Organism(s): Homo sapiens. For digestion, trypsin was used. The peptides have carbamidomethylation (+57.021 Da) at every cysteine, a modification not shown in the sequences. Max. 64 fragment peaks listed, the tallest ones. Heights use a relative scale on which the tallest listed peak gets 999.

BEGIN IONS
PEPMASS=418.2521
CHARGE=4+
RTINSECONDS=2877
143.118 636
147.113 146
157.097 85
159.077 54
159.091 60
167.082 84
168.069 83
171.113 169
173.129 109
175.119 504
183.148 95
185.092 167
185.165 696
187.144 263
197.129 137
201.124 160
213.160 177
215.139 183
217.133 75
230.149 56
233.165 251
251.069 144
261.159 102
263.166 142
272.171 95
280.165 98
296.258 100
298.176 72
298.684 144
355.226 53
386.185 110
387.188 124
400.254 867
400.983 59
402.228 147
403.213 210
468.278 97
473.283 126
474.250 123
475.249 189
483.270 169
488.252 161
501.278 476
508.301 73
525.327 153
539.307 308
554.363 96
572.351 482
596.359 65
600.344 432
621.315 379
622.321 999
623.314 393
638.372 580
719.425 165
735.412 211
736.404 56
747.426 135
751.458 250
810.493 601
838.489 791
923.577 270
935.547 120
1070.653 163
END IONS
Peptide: RVASSVFITLAPPRR
Estimated confidence: almost certain
Chemical formula: C75H128N24O19
Precursor mass error: +0.3 ppm
Stretches of unproven order: R1-S5, P12-R14
Annotation: y1 = 175.119; y4(2+) = 263.166; y5(2+) = 298.684; y6(2+) = 355.226; a5 = 473.283; b5-H2O = 483.270; b5 = 501.278; y4-NH3 = 508.301; y4 = 525.327; a6 = 572.351; y5 = 596.359; b6 = 600.344; y7 = 810.493; y8 = 923.577; y9 = 1070.653